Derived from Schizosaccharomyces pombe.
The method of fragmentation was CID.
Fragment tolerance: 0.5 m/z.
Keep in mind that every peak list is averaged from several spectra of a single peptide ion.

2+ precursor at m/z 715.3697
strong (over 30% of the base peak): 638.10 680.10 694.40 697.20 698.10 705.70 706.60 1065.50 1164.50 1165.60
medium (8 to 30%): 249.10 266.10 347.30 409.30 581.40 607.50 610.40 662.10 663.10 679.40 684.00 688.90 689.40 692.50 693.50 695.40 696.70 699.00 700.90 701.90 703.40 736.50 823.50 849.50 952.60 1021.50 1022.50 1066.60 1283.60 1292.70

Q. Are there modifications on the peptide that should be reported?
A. No, there is none to report.

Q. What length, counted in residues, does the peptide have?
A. 12 residues.

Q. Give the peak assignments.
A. y3 +YVK = 409.30, y5 +GD = 581.40, y6 +I = 694.40, y7 +E = 823.50, y8 +E = 952.60, y9 +L = 1065.50, y10 +V = 1164.50, y11 +Q = 1292.70, b2 +HQ = 266.10, b5 +VLE = 607.50, b6 +E = 736.50, b7 +I = 849.50, b9 +GD = 1021.50, b11 +YV = 1283.60, y11-H2O++ = 638.10, b2-NH3 = 249.10, b3-H2O = 347.30, precursor-H2O++ = 706.60, y6 isotope = 695.40, b9 isotope = 1022.50, y9 isotope = 1066.60, y10 isotope = 1165.60

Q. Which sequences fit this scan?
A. HQVLEEIGDYVK (near certain, 99%)